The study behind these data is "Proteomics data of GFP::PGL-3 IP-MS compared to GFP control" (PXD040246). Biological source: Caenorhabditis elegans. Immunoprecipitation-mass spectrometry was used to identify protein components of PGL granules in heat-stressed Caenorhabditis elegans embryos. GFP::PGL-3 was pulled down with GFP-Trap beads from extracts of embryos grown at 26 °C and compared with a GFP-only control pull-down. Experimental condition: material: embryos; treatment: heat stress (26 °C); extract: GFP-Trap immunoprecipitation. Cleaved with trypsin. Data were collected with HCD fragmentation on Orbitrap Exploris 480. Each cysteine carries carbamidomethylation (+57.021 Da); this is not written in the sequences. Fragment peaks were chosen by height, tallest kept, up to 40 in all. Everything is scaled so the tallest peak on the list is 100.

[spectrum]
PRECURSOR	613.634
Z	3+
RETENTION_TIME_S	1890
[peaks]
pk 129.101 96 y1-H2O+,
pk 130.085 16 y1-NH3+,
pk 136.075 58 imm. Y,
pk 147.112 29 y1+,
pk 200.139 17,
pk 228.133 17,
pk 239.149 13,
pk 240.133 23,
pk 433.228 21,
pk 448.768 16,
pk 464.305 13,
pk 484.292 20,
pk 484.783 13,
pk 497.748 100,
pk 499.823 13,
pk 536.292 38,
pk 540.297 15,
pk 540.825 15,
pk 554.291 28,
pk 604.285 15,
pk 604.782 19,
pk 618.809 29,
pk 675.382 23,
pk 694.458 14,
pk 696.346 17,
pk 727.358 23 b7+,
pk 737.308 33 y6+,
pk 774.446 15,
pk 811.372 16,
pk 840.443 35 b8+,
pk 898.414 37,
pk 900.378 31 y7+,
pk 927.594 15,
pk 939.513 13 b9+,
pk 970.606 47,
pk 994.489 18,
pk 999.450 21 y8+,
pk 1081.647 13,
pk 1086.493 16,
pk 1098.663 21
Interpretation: VSGPKEEIVYSMENEK 90%
PTMs: none
Molecular formula: C79H127N19O29S
Theoretical neutral mass: 1837.8768 Da
Matched intensity: 34%
Backbone bonds with an ion: 5 of 15
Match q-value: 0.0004
Residues the ladder does not order: V1-E7, S11-E15